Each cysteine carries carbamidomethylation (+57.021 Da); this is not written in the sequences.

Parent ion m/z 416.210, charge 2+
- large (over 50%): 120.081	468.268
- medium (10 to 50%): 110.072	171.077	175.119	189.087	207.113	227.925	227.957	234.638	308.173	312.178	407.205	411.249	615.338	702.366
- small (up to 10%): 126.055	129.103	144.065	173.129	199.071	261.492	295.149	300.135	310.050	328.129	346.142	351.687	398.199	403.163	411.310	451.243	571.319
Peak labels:
- y1, 175.12
- y2, 312.18
- y3, 411.25
- y4, 468.27
- y4^2, 234.64
- y5, 615.34
- y5^2, 308.17
- y6, 702.37
- y6^2, 351.69
- y2-NH3, 295.15
- y4-NH3, 451.24
- b2-H2O, 199.07
- b3-H2O, 346.14
- b4-H2O, 403.16
- a2, 189.09
- p-H2O^2, 407.21
- immonium H, 110.07
- immonium F, 120.08
Likeliest peptide: ESFGVHR - secure
Modified residues: none | Elemental formula: C36H54N12O11 | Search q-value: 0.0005 | Measured neutral mass: 830.405 Da

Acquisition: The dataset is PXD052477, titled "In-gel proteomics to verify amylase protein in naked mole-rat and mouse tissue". Species listed for the study: Mus musculus and Heterocephalus glaber. Sample conditions: extract: in-gel tryptic digest. Peptides were generated by digestion with trypsin. For these measurements the instrument was Orbitrap Exploris 480 and fragmentation was done by HCD.